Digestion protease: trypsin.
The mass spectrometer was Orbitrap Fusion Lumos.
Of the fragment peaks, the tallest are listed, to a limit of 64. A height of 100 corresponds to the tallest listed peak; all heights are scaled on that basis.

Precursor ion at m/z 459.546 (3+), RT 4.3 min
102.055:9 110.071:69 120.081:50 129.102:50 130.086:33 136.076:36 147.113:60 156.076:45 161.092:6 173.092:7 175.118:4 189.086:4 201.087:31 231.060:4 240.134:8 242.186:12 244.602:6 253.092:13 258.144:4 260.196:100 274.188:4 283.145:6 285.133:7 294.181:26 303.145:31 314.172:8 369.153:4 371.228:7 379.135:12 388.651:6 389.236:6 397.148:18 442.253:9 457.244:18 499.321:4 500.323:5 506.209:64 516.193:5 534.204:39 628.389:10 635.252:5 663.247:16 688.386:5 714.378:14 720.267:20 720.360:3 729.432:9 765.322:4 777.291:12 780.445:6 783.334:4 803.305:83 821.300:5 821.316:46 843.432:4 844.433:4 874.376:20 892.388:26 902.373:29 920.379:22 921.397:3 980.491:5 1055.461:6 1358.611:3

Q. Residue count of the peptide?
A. Peptide length = 12 residues.

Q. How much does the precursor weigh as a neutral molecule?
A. Take the m/z, subtract 1.00728, multiply what remains by 3, and you get 1375.616 Da.

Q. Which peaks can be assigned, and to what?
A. 147.113 is y_1 +K, 294.181 is y_2 +F, 457.244 is y_3 +Y, 714.378 is y_6 +GTV, 843.432 is y_7 +E, 980.491 is y_8 +H, 253.092 is b_2 +HD, 397.148 is b_4 +GS, 534.204 is b_5 +H, 663.247 is b_6 +E, 720.267 is b_7 +G, 821.316 is b_8 +T, 920.379 is b_9 +V, 129.102 is y_1-H2O, 130.086 is y_1-NH3, 379.135 is b_4-H2O, 516.193 is b_5-H2O, 803.305 is b_8-H2O, 902.373 is b_9-H2O, 369.153 is a_4, 506.209 is a_5, 635.252 is a_6, 892.388 is a_9, 240.134 is int GTV-H2O, 258.144 is int GTV, 102.055 is Imm-E, 110.071 is Imm-H, 120.081 is Imm-F, 136.076 is Imm-Y, 844.433 is y_7 M+1

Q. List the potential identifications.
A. HDGSHEGTVYFK
Probability correct: 0.99

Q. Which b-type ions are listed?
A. b2, b4, b5, b6, b7, b8 and b9.